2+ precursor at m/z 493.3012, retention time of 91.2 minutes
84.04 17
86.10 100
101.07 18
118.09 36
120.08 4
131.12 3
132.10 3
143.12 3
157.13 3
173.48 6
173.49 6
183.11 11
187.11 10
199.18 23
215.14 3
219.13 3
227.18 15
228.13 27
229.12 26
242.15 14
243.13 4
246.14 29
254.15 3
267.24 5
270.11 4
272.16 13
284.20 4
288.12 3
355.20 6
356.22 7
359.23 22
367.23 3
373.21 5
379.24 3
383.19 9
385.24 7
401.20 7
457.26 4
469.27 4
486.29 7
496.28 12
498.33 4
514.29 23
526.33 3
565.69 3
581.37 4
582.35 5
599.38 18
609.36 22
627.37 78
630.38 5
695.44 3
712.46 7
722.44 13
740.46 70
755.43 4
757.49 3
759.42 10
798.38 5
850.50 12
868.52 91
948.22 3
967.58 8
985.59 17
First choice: LLETGLIQV
Estimated confidence: secure, 99%
Mods: none; Elemental formula: C45H80N10O14; Bond coverage: 7 of 8; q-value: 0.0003; Source protein: Kinectin (KTN1, Q86UP2); Residues: 750-758; Taxon: Homo sapiens; Neutral mass: 984.588 Da
Explained peaks:
- 118.09: y1
- 246.14: y2
- 359.23: y3
- 630.38: y6
- 759.42: y7
- 227.18: b2
- 356.22: b3
- 457.26: b4
- 514.29: b5
- 627.37: b6
- 740.46: b7
- 868.52: b8
- 228.13: y2-H2O
- 229.12: y2-NH3
- 496.28: b5-H2O
- 609.36: b6-H2O
- 722.44: b7-H2O
- 850.50: b8-H2O
- 199.18: a2
- 486.29: a5
- 599.38: a6
- 712.46: a7
- 985.59: prec
- 215.14: int LE-CO
- 242.15: int IQ
- 243.13: int LE
- 254.15: int TGL-H2O
- 270.11: int ETG-H2O
- 272.16: int TGL
- 284.20: int GLI
- 288.12: int ETG
- 385.24: int TGLI
- 401.20: int LETG
- 84.04: E-H2O immonium
- 86.10: L/I immonium
- 101.07: Q immonium

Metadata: Organism of origin: Homo sapiens. Sample conditions: run type: fraction series; strain: SK-N-MC expressing HLA-A*02:01; material: cells; health: Ewing sarcoma; treatment: untreated; extract: HLA class I peptides (bb7.2 immunoprecipitation); fraction: 7. Keep in mind that nobody digested this sample with a protease before measuring it. The experiment used Orbitrap Fusion as its mass spectrometer.